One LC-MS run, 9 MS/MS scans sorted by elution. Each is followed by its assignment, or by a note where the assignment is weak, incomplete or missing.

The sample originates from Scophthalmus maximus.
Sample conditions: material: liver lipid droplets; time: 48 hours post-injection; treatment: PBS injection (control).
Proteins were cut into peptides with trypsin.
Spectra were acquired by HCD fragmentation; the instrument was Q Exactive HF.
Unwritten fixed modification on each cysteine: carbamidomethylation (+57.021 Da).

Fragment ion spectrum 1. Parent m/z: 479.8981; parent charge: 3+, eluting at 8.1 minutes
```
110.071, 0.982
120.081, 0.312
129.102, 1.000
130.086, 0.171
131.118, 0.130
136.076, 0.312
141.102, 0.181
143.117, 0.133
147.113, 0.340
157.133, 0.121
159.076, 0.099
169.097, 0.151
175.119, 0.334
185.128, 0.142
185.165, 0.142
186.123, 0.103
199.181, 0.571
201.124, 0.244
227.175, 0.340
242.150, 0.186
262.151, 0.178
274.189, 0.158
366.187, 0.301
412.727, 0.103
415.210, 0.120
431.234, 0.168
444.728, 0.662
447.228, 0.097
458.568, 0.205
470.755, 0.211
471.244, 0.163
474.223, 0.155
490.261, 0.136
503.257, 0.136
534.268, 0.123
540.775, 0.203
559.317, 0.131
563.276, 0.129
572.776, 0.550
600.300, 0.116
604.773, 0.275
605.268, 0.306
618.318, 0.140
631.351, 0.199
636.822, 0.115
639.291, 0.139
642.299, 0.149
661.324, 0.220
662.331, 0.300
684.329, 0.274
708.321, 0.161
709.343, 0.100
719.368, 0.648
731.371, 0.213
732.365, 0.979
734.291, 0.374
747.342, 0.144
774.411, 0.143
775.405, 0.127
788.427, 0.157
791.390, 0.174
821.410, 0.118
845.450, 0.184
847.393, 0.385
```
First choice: HQMLEHQMEVR
Confidence: tentative
Alternatives: KTSKGGCSEGPSSR (speculative)
Another sequence also explains some of the peaks.
Observed mass: 1436.672 Da
Marked peaks for the first candidate: 110.071 [imm(H)] | 175.119 [y1] | 274.189 [y2] | 474.223 [precursor-17^3] | 534.268 [y4] | 639.291 [b5] | 642.299 [y10-17^2] | 662.331 [y5]

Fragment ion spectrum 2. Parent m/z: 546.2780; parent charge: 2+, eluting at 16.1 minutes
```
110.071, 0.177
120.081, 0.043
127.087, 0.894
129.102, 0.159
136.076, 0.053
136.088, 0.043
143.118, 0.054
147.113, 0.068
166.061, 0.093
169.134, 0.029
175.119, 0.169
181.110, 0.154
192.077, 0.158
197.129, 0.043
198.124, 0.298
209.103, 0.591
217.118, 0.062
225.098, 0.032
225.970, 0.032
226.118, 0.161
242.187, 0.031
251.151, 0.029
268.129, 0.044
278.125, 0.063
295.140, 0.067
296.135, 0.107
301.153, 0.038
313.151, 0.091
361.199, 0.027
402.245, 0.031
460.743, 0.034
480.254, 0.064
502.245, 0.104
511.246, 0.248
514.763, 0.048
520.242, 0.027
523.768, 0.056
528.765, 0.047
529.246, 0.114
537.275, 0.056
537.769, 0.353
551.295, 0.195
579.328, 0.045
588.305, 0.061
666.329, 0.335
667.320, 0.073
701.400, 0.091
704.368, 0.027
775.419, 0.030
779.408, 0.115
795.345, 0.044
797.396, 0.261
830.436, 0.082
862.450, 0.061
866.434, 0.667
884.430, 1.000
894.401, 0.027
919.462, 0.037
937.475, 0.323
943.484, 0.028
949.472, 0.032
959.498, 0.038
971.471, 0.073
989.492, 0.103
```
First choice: APGSVEVYNR
Confidence: good
Alternatives: none close
Modifications: none; Calculated monoisotopic mass: 1090.5407 Da; Observed mass: 1090.541 Da
Marked peaks: 136.076 [imm(Y)] | 175.119 [y1] | 198.124 [a3] | 226.118 [b3] | 295.140 [b4-18] | 313.151 [b4] | 502.245 [y9-17^2] | 537.275 [precursor-18^2] | 537.769 [precursor-17^2] | 551.295 [y4] | 779.408 [y6] | 866.434 [y7]

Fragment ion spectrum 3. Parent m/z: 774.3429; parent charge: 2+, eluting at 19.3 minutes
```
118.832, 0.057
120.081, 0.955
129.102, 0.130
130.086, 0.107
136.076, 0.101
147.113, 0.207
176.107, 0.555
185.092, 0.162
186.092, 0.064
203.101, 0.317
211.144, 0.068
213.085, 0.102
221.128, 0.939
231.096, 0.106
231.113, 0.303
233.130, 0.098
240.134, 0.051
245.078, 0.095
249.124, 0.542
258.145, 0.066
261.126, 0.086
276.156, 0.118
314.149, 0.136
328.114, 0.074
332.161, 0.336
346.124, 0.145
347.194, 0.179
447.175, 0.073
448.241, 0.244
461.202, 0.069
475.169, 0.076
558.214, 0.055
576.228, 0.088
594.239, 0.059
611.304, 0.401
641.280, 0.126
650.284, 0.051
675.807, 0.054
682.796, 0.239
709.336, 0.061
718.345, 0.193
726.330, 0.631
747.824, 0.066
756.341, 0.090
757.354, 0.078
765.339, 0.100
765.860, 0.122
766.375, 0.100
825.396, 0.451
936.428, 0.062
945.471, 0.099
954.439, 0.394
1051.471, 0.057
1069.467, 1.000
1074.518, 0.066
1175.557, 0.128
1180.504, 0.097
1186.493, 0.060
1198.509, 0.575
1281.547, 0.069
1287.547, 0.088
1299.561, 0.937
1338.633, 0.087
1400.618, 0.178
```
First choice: FTTEDEVDYTAEK
Confidence: firm
Alternatives: none close
Modifications: none; Calculated monoisotopic mass: 1546.6675 Da; Observed mass: 1546.671 Da
Marked peaks: 120.081 [imm(F)] | 129.102 [y1-18] | 130.086 [y1-17] | 136.076 [imm(Y)] | 147.113 [y1] | 185.092 [int(TT-18)] | 203.101 [int(TT)] | 213.085 [int(TE-18)] | 221.128 [a2] | 231.096 [int(TE)] | 231.113 [b2-18] | 245.078 [int(ED)] | 249.124 [b2] | 258.145 [y2-18] | 276.156 [y2] | 328.114 [int(TED-18)] | 332.161 [b3-18] | 346.124 [int(TED)] | 347.194 [y3] | 447.175 [int(TTED)] | 448.241 [y4] | 461.202 [b4-18] | 475.169 [int(TEDE)] | 576.228 [b5-18] | 594.239 [b5] | 611.304 [y5] | 641.280 [y11-18^2] | 650.284 [y11^2] | 726.330 [y6] | 765.339 [precursor-18^2] | 825.396 [y7] | 936.428 [y8-18] | 954.439 [y8] | 1069.467 [y9] | 1180.504 [y10-18] | 1198.509 [y10] | 1281.547 [y11-18] | 1299.561 [y11] | 1400.618 [y12]

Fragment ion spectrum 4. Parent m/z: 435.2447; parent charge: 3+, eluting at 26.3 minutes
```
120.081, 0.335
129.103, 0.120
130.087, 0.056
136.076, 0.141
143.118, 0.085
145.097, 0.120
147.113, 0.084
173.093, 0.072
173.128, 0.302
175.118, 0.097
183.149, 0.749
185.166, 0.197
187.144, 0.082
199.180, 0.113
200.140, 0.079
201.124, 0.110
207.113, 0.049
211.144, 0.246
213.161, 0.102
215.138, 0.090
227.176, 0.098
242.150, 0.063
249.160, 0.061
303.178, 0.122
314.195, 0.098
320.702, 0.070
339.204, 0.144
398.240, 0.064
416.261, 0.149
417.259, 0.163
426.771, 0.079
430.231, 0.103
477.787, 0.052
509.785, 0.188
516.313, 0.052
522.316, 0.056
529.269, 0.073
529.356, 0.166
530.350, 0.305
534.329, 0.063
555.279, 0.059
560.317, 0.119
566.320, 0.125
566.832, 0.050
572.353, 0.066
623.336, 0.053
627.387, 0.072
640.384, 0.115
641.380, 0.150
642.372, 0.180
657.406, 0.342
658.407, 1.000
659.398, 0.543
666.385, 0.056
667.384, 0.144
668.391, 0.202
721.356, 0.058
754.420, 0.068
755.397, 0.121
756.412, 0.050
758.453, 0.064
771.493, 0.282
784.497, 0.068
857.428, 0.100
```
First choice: ATLSM[Oxidation]LLKPGEK
Confidence: good
Alternatives: none close
Modifications: oxidation on M5; Calculated monoisotopic mass: 1302.7217 Da; Observed mass: 1302.712 Da
Marked peaks: 129.103 [y1-18] | 130.087 [y1-17] | 145.097 [a2] | 147.113 [y1] | 173.093 [b2] | 430.231 [y4] | 477.787 [y9-64^2] | 509.785 [y9^2] | 784.497 [y7]

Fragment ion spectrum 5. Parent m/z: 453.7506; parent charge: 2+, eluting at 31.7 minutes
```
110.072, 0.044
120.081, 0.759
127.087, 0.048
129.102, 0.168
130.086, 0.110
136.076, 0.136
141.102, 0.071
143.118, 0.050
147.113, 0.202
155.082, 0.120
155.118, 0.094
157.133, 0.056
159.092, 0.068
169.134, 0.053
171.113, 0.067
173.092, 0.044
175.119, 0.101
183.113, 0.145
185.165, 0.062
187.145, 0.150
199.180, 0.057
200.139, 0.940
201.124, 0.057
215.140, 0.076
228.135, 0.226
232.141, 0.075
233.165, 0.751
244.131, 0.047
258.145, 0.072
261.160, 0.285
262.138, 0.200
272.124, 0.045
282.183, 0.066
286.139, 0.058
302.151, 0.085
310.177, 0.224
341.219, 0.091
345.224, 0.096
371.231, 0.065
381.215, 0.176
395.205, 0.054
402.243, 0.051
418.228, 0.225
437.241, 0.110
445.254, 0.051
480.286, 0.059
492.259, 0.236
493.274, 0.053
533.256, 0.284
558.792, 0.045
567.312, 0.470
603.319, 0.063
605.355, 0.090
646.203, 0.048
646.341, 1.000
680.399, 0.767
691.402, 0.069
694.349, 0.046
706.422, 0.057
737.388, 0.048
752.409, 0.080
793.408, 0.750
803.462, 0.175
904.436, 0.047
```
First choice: IFLDGVDK
Confidence: firm
Alternatives: none close
Modifications: none; Calculated monoisotopic mass: 905.4858 Da; Observed mass: 905.487 Da
Marked peaks: 120.081 [imm(F)] | 129.102 [y1-18] | 130.086 [y1-17] | 147.113 [y1] | 233.165 [a2] | 244.131 [y2-18] | 261.160 [b2] | 262.138 [y2] | 272.124 [int(DGV)] | 286.139 [int(LDG)] | 418.228 [y4] | 533.256 [y5] | 646.341 [y6] | 793.408 [y7]

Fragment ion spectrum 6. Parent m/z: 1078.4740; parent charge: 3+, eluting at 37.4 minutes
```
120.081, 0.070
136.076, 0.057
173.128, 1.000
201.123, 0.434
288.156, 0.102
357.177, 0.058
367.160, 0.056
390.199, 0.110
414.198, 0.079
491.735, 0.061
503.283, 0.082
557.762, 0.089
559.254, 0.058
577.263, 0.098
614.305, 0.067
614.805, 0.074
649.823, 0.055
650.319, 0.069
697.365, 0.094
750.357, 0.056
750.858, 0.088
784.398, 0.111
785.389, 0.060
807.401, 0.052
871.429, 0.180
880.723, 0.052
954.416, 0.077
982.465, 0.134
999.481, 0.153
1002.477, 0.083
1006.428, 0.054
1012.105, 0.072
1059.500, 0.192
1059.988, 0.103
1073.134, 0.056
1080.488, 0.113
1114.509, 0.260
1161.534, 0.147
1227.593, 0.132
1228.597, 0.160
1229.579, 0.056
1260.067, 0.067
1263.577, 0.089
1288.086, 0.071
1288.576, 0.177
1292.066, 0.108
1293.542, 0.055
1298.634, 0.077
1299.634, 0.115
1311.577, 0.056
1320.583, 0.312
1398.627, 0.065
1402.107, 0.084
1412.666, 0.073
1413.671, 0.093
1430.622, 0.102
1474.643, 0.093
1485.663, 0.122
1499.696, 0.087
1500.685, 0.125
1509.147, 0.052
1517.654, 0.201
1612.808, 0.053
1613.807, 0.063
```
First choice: TVSSGYGGGM[Oxidation]GM[Oxidation]GGGGFELSNALDQSSGHLNEK
Confidence: good
Alternatives: none close
Modifications: oxidation on M10 and oxidation on M12; Calculated monoisotopic mass: 3232.4037 Da; Observed mass: 3232.400 Da
Marked peaks: 120.081 [imm(F)] | 136.076 [imm(Y)] | 173.128 [a2] | 201.123 [b2] | 288.156 [b3] | 357.177 [b4-18] | 390.199 [y3] | 414.198 [b5-18] | 491.735 [y9-17^2] | 503.283 [y4] | 557.762 [y10^2] | 577.263 [b6-18] | 614.305 [y11^2] | 614.805 [y11^2 isotope] | 649.823 [y12^2] | 650.319 [y12^2 isotope] | 697.365 [y6] | 750.357 [y14^2] | 750.858 [y14^2 isotope] | 784.398 [y7] | 871.429 [y8] | 982.465 [y9-17] | 999.481 [y9] | 1114.509 [y10] | 1227.593 [y11] | 1228.597 [y11 isotope] | 1298.634 [y12] | 1299.634 [y12 isotope] | 1311.577 [y27-17^2] | 1412.666 [y13] | 1413.671 [y13 isotope] | 1499.696 [y14] | 1612.808 [y15] | 1613.807 [y15 isotope]

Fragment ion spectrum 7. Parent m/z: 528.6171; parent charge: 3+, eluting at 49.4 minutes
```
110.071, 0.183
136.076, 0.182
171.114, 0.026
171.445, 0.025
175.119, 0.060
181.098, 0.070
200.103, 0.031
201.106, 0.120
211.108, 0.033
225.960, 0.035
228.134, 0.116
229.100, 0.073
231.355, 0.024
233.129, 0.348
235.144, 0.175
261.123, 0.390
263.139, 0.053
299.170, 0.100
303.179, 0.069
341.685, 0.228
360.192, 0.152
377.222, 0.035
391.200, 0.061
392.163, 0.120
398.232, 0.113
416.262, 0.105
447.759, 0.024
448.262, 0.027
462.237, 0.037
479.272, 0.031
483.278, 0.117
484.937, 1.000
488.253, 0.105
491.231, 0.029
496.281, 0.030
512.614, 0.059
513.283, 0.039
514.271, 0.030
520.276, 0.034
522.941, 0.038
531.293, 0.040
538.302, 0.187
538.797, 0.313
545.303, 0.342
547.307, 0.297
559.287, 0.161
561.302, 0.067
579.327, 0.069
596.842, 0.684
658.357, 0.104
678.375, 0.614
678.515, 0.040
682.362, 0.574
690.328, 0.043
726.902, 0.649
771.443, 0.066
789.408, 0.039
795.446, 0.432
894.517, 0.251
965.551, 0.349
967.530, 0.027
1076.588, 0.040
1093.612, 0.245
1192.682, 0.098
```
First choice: MPYVQAVIHEIQR
Confidence: firm
Alternatives: none close
Modifications: none; Calculated monoisotopic mass: 1582.8290 Da; Observed mass: 1582.829 Da
Marked peaks: 110.071 [imm(H)] | 136.076 [imm(Y)] | 171.114 [int(AV)] | 175.119 [y1] | 200.103 [int(QA)] | 201.106 [a2] | 228.134 [int(VQ)] | 229.100 [b2] | 233.129 [int(PY-28)] | 235.144 [int(YV-28)] | 261.123 [int(PY)] | 263.139 [int(YV)] | 299.170 [int(VQA)] | 303.179 [y2] | 341.685 [y5^2] | 360.192 [int(PYV)] | 391.200 [int(YVQ)] | 392.163 [b3] | 398.232 [y6^2] | 416.262 [y3] | 447.759 [y7^2] | 448.262 [y7^2 isotope] | 462.237 [int(YVQA)] | 483.278 [y8^2] | 484.937 [y12^3] | 488.253 [int(PYVQ)] | 491.231 [b4] | 520.276 [b9^2] | 522.941 [precursor-17^3] | 538.302 [y9-18^2] | 538.797 [y9-17^2] | 545.303 [y4] | 547.307 [y9^2] | 559.287 [int(PYVQA)] | 596.842 [y10^2] | 658.357 [int(PYVQAV)] | 678.375 [y11^2] | 682.362 [y5] | 690.328 [b6] | 726.902 [y12^2] | 795.446 [y6] | 894.517 [y7] | 965.551 [y8] | 1076.588 [y9-17] | 1093.612 [y9] | 1192.682 [y10]

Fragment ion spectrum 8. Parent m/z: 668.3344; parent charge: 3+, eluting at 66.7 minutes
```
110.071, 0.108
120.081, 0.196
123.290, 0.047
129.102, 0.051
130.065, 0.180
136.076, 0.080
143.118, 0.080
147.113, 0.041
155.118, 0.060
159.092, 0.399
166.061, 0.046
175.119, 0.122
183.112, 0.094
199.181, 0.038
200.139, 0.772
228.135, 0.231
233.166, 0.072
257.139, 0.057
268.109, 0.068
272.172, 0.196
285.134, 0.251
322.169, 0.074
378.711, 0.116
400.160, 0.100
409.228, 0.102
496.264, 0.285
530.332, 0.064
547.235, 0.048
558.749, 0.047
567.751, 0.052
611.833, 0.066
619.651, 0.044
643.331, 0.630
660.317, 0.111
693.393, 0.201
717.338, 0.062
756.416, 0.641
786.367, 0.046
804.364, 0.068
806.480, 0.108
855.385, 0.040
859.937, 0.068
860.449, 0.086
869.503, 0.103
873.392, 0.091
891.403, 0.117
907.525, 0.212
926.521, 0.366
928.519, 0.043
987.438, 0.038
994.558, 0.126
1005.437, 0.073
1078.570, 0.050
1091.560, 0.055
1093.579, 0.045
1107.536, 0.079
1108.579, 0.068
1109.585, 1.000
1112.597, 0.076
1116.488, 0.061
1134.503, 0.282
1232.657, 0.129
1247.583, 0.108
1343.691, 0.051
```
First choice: FHDFLGSSWGILFSHPR
Confidence: firm
Alternatives: none close
Modifications: none; Calculated monoisotopic mass: 2001.9850 Da; Observed mass: 2001.981 Da
Marked peaks: 110.071 [imm(H)] | 120.081 [imm(F)] | 159.092 [imm(W)] | 175.119 [y1] | 257.139 [a2] | 272.172 [y2] | 285.134 [b2] | 322.169 [y5^2] | 378.711 [y6^2] | 400.160 [b3] | 409.228 [y3] | 496.264 [y4] | 547.235 [b4] | 558.749 [b10-18^2] | 567.751 [b10^2] | 643.331 [y5] | 660.317 [b5] | 717.338 [b6] | 756.416 [y6] | 786.367 [b7-18] | 804.364 [b7] | 859.937 [y15^2] | 869.503 [y7] | 873.392 [b8-18] | 891.403 [b8] | 926.521 [y8] | 1112.597 [y9] | 1116.488 [b10-18] | 1134.503 [b10] | 1247.583 [b11] | 1343.691 [y12]

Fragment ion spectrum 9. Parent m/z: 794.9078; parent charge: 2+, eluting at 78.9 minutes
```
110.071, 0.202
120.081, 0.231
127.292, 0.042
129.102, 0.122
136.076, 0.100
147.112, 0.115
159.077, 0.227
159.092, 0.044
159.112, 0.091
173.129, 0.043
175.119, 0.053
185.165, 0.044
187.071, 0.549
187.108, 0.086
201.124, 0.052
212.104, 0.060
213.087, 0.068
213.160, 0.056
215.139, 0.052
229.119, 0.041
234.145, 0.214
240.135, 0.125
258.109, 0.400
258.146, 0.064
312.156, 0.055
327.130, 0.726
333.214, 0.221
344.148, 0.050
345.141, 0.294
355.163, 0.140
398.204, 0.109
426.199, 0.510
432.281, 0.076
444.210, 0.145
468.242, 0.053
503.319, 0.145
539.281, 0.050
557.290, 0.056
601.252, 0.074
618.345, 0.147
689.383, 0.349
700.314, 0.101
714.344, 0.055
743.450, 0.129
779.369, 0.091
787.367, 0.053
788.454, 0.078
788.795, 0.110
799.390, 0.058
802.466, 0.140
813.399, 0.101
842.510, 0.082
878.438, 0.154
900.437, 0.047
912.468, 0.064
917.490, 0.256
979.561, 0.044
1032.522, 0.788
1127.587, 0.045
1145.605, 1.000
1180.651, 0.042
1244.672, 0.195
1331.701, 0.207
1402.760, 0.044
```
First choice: DAASVLDDIADAVVSK
Confidence: firm
Alternatives: none close
Modifications: none; Calculated monoisotopic mass: 1587.7992 Da; Observed mass: 1587.801 Da
Marked peaks: 129.102 [y1-18] | 147.112 [y1] | 159.077 [a2] | 159.112 [int(SV-28)] | 185.165 [int(VL-28)] | 187.071 [b2] | 187.108 [int(SV)] | 201.124 [int(LD-28)] | 213.160 [int(VL)] | 229.119 [int(LD)] | 234.145 [y2] | 240.135 [int(ASV-18)] | 258.109 [b3] | 258.146 [int(ASV)] | 327.130 [b4-18] | 333.214 [y3] | 344.148 [int(LDD)] | 345.141 [b4] | 426.199 [b5-18] | 432.281 [y4] | 444.210 [b5] | 503.319 [y5] | 539.281 [b6-18] | 557.290 [b6] | 618.345 [y6] | 689.383 [y7] | 802.466 [y8] | 900.437 [b9] | 917.490 [y9] | 1032.522 [y10] | 1127.587 [y11-18] | 1145.605 [y11] | 1244.672 [y12] | 1331.701 [y13]